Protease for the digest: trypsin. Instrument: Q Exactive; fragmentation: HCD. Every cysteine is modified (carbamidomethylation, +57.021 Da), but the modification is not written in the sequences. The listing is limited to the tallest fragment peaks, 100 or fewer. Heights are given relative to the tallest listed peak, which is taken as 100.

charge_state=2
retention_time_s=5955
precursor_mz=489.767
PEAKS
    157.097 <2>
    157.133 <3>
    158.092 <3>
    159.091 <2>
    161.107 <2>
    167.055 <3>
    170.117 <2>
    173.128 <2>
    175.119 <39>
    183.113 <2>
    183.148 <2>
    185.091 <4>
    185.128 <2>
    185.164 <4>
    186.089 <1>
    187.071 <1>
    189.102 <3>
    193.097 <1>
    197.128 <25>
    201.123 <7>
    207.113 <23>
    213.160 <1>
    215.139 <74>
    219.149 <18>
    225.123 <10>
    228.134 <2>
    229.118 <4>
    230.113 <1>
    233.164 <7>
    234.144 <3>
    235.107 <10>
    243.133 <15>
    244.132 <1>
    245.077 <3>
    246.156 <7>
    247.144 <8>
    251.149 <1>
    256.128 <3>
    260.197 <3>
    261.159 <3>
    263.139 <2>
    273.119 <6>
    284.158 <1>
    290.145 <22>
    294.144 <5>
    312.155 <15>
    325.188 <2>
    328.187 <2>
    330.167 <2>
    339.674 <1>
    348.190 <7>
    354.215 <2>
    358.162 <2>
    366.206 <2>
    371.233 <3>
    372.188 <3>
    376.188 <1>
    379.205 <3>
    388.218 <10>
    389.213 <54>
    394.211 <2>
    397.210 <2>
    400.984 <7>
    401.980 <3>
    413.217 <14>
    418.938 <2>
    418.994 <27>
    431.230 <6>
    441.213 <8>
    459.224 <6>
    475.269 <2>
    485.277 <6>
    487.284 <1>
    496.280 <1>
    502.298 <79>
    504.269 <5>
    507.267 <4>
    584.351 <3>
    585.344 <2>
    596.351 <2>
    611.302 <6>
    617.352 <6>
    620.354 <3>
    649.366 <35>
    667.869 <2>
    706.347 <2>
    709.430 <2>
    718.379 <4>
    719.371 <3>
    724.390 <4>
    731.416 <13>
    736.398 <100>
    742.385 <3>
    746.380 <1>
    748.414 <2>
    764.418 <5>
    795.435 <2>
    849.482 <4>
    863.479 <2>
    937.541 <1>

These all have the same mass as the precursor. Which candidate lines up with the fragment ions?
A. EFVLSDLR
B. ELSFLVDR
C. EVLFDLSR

B

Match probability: 0.99
Peak identities:
736.40,y6
502.30,y4
215.14,a2
389.21,y3
175.12,y1
649.37,y5
207.11,internal-SF-CO
290.15,y2
312.16,b3-H2O
243.13,b2
225.12,b2-H2O
235.11,internal-SF
233.16,internal-FL-CO
348.19,internal-LSF
201.12,internal-LS
459.22,b4-H2O
273.12,y2-NH3
849.48,y7
185.16,internal-LV-CO
261.16,internal-FL
372.19,y3-NH3
719.37,y6-NH3
158.09,y1-NH3
173.13,internal-LS-CO
183.11,internal-LS-H2O
328.19,internal-LVD
330.17,b3
325.19,y5++
213.16,internal-LV